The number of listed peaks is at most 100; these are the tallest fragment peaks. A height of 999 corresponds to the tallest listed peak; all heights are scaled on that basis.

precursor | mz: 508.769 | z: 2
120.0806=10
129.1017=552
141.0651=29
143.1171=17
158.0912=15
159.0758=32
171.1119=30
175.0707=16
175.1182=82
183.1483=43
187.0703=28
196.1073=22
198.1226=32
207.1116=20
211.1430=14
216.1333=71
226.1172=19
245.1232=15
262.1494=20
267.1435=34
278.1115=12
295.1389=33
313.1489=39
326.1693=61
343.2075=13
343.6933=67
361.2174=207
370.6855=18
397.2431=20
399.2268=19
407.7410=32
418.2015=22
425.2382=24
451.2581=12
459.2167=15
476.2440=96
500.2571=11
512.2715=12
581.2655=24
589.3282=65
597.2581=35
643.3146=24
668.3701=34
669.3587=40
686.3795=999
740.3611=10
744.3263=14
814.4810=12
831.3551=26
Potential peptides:
1. DSKPIDVSR | very strong, 99%
Modifications: none | Formula: C42H73N13O16 | Theoretical neutral mass: 1015.5298 Da | Explained intensity: 67% | Bonds covered: 8 of 8 | Taxon: Homo sapiens
Peaks accounted for:
| m/z | ion |
|---|---|
| 175.1182 | y1 +R |
| 262.1494 | y2 +S |
| 361.2174 | y3 +V |
| 476.2440 | y4 +D |
| 589.3282 | y5 +I |
| 686.3795 | y6 +P |
| 343.6933 | y6 2+ |
| 814.4810 | y7 +K |
| 407.7410 | y7 2+ |
| 451.2581 | y8 2+ +S |
| 158.0912 | y1-NH3 |
| 245.1232 | y2-NH3 |
| 343.2075 | y3-H2O |
| 459.2167 | y4-NH3 |
| 668.3701 | y6-H2O |
| 669.3587 | y6-NH3 |
| 399.2268 | y7-NH3 2+ |
| 313.1489 | b3-H2O |
| 175.0707 | a2 |
| 500.2571 | p-NH3 2+ |
| 183.1483 | int PI-CO |
| 198.1226 | int SK-H2O |
| 211.1430 | int PI |
| 216.1333 | int SK |
| 326.1693 | int PID |
| 425.2382 | int PIDV |
| 512.2715 | int PIDVS |

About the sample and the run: This sample is of Homo sapiens origin. Precursors were fragmented using HCD.